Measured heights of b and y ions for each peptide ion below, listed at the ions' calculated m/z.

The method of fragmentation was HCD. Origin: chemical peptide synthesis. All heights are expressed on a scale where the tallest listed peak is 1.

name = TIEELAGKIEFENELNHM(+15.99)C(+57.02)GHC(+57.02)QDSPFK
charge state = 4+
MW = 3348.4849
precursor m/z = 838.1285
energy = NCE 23
                mass    RelativeIntensity           Annotation
==============================================================
             147.113                 0.05                   y1
             215.139                 0.56                   b2
             344.182                 0.15                   b3
             391.234                 0.05                   y3
             473.224                 0.20                   b4
             478.266                 0.24                   y4
             542.798                 0.03                b10++
             582.910                 0.03               y14+++
             586.308                 0.08                   b5
             625.924                 0.02               y15+++
             657.345                 0.11                   b6
             663.938                 0.07               y16+++
             691.768                 0.05                y11++
             706.952                 0.03               y17+++
             714.367                 0.03                   b7
             721.352                 0.04                   y6
             755.975                 0.05               y18+++
             802.396                 0.08                b14++
             817.319                 0.16                y13++
             836.684                 0.09               y20+++
             842.462                 0.03                   b8
             873.861                 0.12                y14++
             881.382                 0.05                   y7
             898.390                 0.37               y22+++
             922.069                 0.41               y23+++
             958.083                 0.11               b24+++
             959.763                 0.20               y24+++
             995.404                 0.10                y16++
            1002.777                 0.25               y25+++
            1045.792                 1.00               y26+++
            1059.925                 0.04                y17++
            1084.589                 0.07                  b10

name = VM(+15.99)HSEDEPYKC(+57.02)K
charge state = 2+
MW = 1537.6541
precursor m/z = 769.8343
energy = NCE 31
                mass    RelativeIntensity           Annotation
==============================================================
             147.113                 0.02                   y1
             247.111                 0.09                   b2
             307.143                 0.51                   y2
             384.170                 0.12                   b3
             435.238                 0.14                   y3
             471.202                 0.05                   b4
             600.245                 0.07                   b5
             646.782                 1.00                y10++
             695.354                 0.38                   y5
             696.782                 0.09                b11++
             715.272                 0.17                   b6
             720.300                 0.31                y11++
             824.397                 0.22                   y6
             844.314                 0.23                   b7
             939.424                 0.09                   y7
            1068.467                 0.17                   y8
            1104.430                 0.09                   b9
            1155.499                 0.43                   y9
            1232.525                 0.08                  b10
            1292.558                 0.39                  y10

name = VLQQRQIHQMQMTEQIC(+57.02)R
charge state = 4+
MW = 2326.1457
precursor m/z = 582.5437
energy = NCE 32
                mass    RelativeIntensity           Annotation
==============================================================
             175.119                 0.17                   y1
             213.160                 0.05                   b2
             224.620                 0.02                 y3++
             335.150                 0.30                   y2
             448.234                 0.34                   y3
             464.251                 0.03               b11+++
             502.293                 0.08                 b8++
             541.613                 0.06               b13+++
             566.323                 0.34                 b9++
             576.292                 0.66                   y4
             584.628                 0.02               b14+++
             627.314                 0.09               b15+++
             631.843                 0.33                b10++
             695.872                 1.00                b11++
             705.335                 0.40                   y5
             743.366                 0.03               y17+++
             761.393                 0.23                b12++
             806.383                 0.19                   y6
             811.916                 0.03                b13++
             866.521                 0.09                   b7
             876.438                 0.08                b14++
             937.423                 0.03                   y7
             940.467                 0.03                b15++
            1003.580                 0.08                   b8

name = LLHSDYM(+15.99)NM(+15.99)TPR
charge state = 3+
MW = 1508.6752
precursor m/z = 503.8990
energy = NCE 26
                mass    RelativeIntensity           Annotation
==============================================================
             136.589                 0.04                 y2++
             175.119                 0.12                   y1
             227.175                 0.10                   b2
             260.631                 0.05                 y4++
             272.172                 0.66                   y2
             317.652                 0.17                 y5++
             364.234                 0.21                   b3
             365.182                 0.11                 b6++
             373.219                 0.83                   y3
             391.170                 0.18                 y6++
             438.700                 0.34                 b7++
             451.266                 0.04                   b4
             472.702                 0.12                 y7++
             495.721                 0.23                 b8++
             520.255                 0.42                   y4
             566.293                 0.30                   b5
             569.239                 0.22                 b9++
             573.731                 0.03                 y9++
             619.763                 0.04                b10++
             634.298                 1.00                   y5
             642.261                 0.22                y10++
             698.803                 0.05                y11++
             729.357                 0.79                   b6
             781.333                 0.05                   y6
             876.392                 0.30                   b7
             990.435                 0.14                   b8
            1137.470                 0.01                   b9

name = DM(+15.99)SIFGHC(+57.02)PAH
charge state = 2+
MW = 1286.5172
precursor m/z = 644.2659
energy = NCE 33
                mass    RelativeIntensity           Annotation
==============================================================
             156.077                 1.00                   y1
             227.114                 0.07                   y2
             263.070                 0.37                   b2
             311.132                 0.02                 y5++
             324.167                 0.33                   y3
             339.642                 0.02                 y6++
             350.102                 0.24                   b3
             413.177                 0.08                 y7++
             463.186                 0.03                   b4
             469.719                 0.04                 y8++
             482.686                 0.01                 b8++
             484.197                 0.18                   y4
             513.235                 0.08                 y9++
             621.256                 0.09                   y5
             678.278                 0.19                   y6
             804.334                 0.03                   b7
             825.346                 0.30                   y7
             938.430                 0.05                   y8
             964.365                 0.03                   b8
            1025.462                 0.09                   y9
            1132.455                 0.03                  b10

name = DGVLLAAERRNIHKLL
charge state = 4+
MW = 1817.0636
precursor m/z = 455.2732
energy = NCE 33
                mass    RelativeIntensity           Annotation
==============================================================
             132.102                 0.37                   y1
             173.056                 0.23                   b2
             187.144                 0.01                 y3++
             245.186                 0.24                   y2
             272.124                 0.18                   b3
             350.561                 0.02                y8+++
             373.281                 0.06                   y3
             385.208                 0.02                   b4
             417.254                 0.04               y10+++
             436.918                 0.01               b12+++
             440.933                 0.28               y11+++
             478.628                 0.63               y12+++
             498.292                 0.02                   b5
             516.323                 1.00               y13+++
             525.338                 0.16                 y8++
             541.309                 0.01                b10++
             549.346                 0.09               y14+++
             562.997                 0.01               b15+++
             568.353                 0.05               y15+++
             569.329                 0.02                   b6
             625.378                 0.05                y10++
             660.897                 0.49                y11++
             717.439                 0.41                y12++
             773.981                 0.11                y13++